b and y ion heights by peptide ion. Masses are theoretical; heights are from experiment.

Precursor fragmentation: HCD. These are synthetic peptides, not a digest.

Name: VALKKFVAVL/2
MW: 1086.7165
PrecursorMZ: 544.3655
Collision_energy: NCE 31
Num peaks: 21
132.102 43 y(1)
171.113 100 b(2)
231.170 44 y(2)
284.197 11 b(3)
302.207 2 y(3)
344.231 4 b(6)^2+
393.765 24 b(7)^2+
412.292 2 b(4)
429.284 30 b(8)^2+
459.313 24 y(8)^2+
478.818 44 b(9)^2+
494.831 29 y(9)^2+
540.387 5 b(5)
676.439 11 y(6)
687.455 35 b(6)
786.524 96 b(7)
804.534 19 y(7)
857.561 89 b(8)
917.618 16 y(8)
956.629 14 b(9)
988.655 4 y(9)

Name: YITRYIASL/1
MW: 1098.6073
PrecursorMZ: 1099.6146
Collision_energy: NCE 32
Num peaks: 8
277.155 49 b(2)
534.303 100 b(4)
697.367 23 b(5)
722.420 13 y(6)
810.451 30 b(6)
823.467 12 y(7)
881.488 34 b(7)
968.520 42 b(8)

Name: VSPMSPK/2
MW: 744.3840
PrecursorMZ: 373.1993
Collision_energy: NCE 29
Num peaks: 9
147.113 73 y(1)
187.108 38 b(2)
244.166 73 y(2)
280.149 100 y(5)^2+
323.665 6 y(6)^2+
331.198 59 y(3)
462.238 31 y(4)
559.291 92 y(5)
646.323 37 y(6)

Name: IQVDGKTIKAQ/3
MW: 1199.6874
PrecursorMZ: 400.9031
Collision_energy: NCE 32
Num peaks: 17
147.076 100 y(1)
218.114 55 y(2)
242.150 32 b(2)
341.218 7 b(3)
344.721 5 y(6)^2+
346.208 88 y(3)
373.232 27 y(7)^2+
430.745 30 y(8)^2+
459.293 39 y(4)
480.280 23 y(9)^2+
544.309 9 y(10)^2+
560.340 76 y(5)
688.435 6 y(6)
742.409 6 b(7)
745.457 25 y(7)
860.484 33 y(8)
959.552 3 y(9)

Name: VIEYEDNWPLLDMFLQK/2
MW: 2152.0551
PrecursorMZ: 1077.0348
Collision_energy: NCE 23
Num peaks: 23
147.113 4 y(1)
213.160 8 b(2)
275.171 6 y(2)
342.202 12 b(3)
388.255 9 y(3)
505.266 4 b(4)
535.324 7 y(4)
634.308 5 b(5)
666.364 8 y(5)
749.335 5 b(6)
781.391 18 y(6)
863.378 8 b(7)
894.475 8 y(7)
906.437 5 y(14)^2+
970.959 6 y(15)^2+
1007.559 4 y(8)
1049.457 28 b(8)
1104.612 100 y(9)
1290.692 16 y(10)
1372.678 2 b(11)
1404.734 7 y(11)
1519.761 9 y(12)
1648.804 4 y(13)

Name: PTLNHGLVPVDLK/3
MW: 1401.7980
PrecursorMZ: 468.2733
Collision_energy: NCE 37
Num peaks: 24
147.113 70 y(1)
199.108 14 b(2)
260.197 100 y(2)
282.150 57 b(5)^2+
286.176 8 y(5)^2+
310.661 89 b(6)^2+
312.192 6 b(3)
367.203 15 b(7)^2+
375.224 38 y(3)
416.737 9 b(8)^2+
426.235 24 b(4)
465.264 2 b(9)^2+
474.292 11 y(4)
489.293 6 y(9)^2+
563.294 10 b(5)
571.345 90 y(5)
620.315 35 b(6)
653.380 2 y(12)^2+
670.413 11 y(6)
733.399 29 b(7)
783.497 3 y(7)
832.468 18 b(8)
840.519 12 y(8)
977.578 2 y(9)

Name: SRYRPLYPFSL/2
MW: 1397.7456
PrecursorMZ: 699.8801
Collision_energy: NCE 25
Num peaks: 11
132.102 16 y(1)
219.134 20 y(2)
244.140 20 b(2)
463.255 100 y(4)
468.756 44 b(7)^2+
563.305 52 b(4)
590.817 44 b(9)^2+
626.318 32 y(5)
634.333 76 b(10)^2+
836.455 36 y(7)
936.505 16 b(7)

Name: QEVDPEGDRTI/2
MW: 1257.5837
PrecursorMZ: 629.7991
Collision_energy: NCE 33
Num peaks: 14
258.108 14 b(2)
357.177 4 b(3)
389.251 8 y(3)
394.201 21 y(7)^2+
451.714 2 y(8)^2+
472.204 1 b(4)
504.278 2 y(4)
561.299 20 y(5)
564.252 3 b(10)^2+
690.342 10 y(6)
787.394 100 y(7)
902.421 16 y(8)
1001.490 12 y(9)
1130.532 3 y(10)

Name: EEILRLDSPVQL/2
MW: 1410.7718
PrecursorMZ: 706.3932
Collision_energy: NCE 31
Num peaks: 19
132.102 6 y(1)
259.092 19 b(2)
260.160 45 y(2)
359.229 2 y(3)
372.177 7 b(3)
456.282 14 y(4)
478.756 8 b(8)^2+
527.282 17 b(9)^2+
543.314 6 y(5)
576.817 5 b(10)^2+
640.846 3 b(11)^2+
641.362 11 b(5)
869.473 33 b(7)
927.526 7 y(8)
956.505 61 b(8)
1040.610 7 y(9)
1053.557 2 b(9)
1152.626 100 b(10)
1280.684 5 b(11)